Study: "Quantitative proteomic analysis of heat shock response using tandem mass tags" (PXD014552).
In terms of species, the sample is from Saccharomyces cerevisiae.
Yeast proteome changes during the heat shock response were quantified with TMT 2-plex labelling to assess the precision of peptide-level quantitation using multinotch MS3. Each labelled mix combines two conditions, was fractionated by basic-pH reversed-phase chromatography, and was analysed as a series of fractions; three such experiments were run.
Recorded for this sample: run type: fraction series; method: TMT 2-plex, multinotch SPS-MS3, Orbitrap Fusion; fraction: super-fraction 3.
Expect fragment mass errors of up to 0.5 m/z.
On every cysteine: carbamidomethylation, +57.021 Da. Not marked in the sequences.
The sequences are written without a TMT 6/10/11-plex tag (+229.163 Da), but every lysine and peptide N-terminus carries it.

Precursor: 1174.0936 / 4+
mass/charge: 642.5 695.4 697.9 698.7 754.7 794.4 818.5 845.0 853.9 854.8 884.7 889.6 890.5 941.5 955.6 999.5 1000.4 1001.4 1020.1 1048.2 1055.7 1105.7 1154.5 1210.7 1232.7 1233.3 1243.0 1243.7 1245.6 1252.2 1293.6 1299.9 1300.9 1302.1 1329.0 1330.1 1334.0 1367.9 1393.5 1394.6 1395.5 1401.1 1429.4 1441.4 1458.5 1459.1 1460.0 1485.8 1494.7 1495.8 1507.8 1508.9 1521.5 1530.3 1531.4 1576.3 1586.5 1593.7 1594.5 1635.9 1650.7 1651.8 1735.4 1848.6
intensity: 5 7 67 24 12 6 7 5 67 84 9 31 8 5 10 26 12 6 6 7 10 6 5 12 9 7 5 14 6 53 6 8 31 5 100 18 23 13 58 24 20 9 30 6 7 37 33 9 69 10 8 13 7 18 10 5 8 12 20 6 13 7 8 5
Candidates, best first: no confident match